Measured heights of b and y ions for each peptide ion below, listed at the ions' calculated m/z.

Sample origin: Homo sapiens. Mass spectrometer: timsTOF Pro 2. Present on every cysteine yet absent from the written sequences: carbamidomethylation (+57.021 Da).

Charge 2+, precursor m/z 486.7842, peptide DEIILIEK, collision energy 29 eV
389.239 ... 0.616 [y3]; 502.324 ... 0.699 [y4]; 615.408 ... 1.000 [y5]; 728.492 ... 0.555 [y6]; 857.534 ... 0.438 [y7]

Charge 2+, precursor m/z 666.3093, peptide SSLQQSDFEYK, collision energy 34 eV
310.176 ... 0.241 [y2]; 416.214 ... 0.409 [b4]; 439.219 ... 0.263 [y3]; 544.273 ... 0.280 [b5]; 586.287 ... 0.384 [y4]
631.305 ... 0.414 [b6]; 701.314 ... 0.155 [y5]; 746.332 ... 0.250 [b7]; 788.346 ... 0.789 [y6]; 893.400 ... 0.224 [b8]
916.405 ... 1.000 [y7]; 1044.463 ... 0.366 [y8]; 1157.547 ... 0.207 [y9]; 1244.579 ... 0.323 [y10]

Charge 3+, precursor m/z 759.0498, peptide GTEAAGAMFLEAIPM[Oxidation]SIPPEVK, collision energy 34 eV
246.181 ... 0.373 [y2]; 359.156 ... 0.164 [b4]; 430.193 ... 0.264 [b5]; 472.277 ... 0.169 [y4]; 507.270 ... 1.000 [y9 2+]
558.252 ... 0.219 [b7]; 563.812 ... 0.259 [y10 2+]; 569.329 ... 0.791 [y5]; 682.413 ... 0.368 [y6]; 689.292 ... 0.542 [b8]
769.445 ... 0.313 [y7]; 836.361 ... 0.194 [b9]; 916.481 ... 0.299 [y8]; 949.445 ... 0.149 [b10]; 958.997 ... 0.333 [y18 2+]
1013.534 ... 0.821 [y9]; 1078.487 ... 0.060 [b11]; 1149.525 ... 0.050 [b12]; 1197.655 ... 0.124 [y11]; 1262.609 ... 0.264 [b13]
1326.697 ... 0.109 [y12]

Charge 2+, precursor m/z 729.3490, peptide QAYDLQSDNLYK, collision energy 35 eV
310.176 ... 0.593 [y2]; 363.166 ... 0.738 [b3]; 423.260 ... 0.655 [y3]; 478.193 ... 0.766 [b4]; 537.303 ... 0.166 [y4]
591.277 ... 0.490 [b5]; 652.330 ... 0.427 [y5]; 719.336 ... 0.103 [b6]; 739.362 ... 1.000 [y6]; 806.368 ... 0.338 [b7]
867.421 ... 0.876 [y7]; 921.395 ... 0.297 [b8]; 980.505 ... 0.393 [y8]; 1095.532 ... 0.772 [y9]; 1148.522 ... 0.241 [b10]
1258.595 ... 0.365 [y10]; 1311.585 ... 0.207 [b11]; 1329.632 ... 0.166 [y11]

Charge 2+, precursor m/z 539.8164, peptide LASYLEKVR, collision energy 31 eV
531.325 ... 0.678 [y4]; 644.409 ... 1.000 [y5]; 807.472 ... 0.878 [y6]; 894.504 ... 0.774 [y7]; 904.514 ... 0.574 [b8]
965.541 ... 0.452 [y8]

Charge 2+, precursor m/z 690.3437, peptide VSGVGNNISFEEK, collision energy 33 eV
244.129 ... 0.409 [b3]; 552.266 ... 0.527 [y4]; 639.298 ... 1.000 [y5]; 752.383 ... 0.452 [y6]; 866.425 ... 0.613 [y7]
980.468 ... 0.903 [y8]; 1037.490 ... 0.709 [y9]; 1136.558 ... 0.720 [y10]; 1193.580 ... 0.140 [y11]; 1280.612 ... 0.441 [y12]

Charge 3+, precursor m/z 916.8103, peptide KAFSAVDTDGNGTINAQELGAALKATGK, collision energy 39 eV
504.314 ... 0.128 [y5]; 604.345 ... 0.686 [b6]; 617.398 ... 0.512 [y6]; 688.435 ... 0.267 [y7]; 689.336 ... 0.709 [b14 2+]
742.925 ... 1.000 [y15 2+]; 746.357 ... 0.477 [b15 2+]; 781.876 ... 0.954 [b16 2+]; 816.494 ... 0.721 [y9]; 821.960 ... 0.977 [y17 2+]
845.905 ... 0.860 [b17 2+]; 910.427 ... 0.756 [b18 2+]; 929.578 ... 0.721 [y10]; 995.479 ... 0.291 [b20 2+]; 1015.529 ... 0.604 [y21 2+]
1030.998 ... 0.640 [b21 2+]; 1073.043 ... 0.779 [y22 2+]; 1106.511 ... 0.384 [b11]; 1123.058 ... 0.698 [b23 2+]; 1158.095 ... 0.465 [y24 2+]
1163.533 ... 0.686 [b12]; 1186.679 ... 0.802 [y12]; 1201.612 ... 0.698 [y25 2+]; 1264.580 ... 0.314 [b13]; 1275.146 ... 0.512 [y26 2+]
1310.664 ... 0.616 [y27 2+]; 1371.759 ... 0.116 [y14]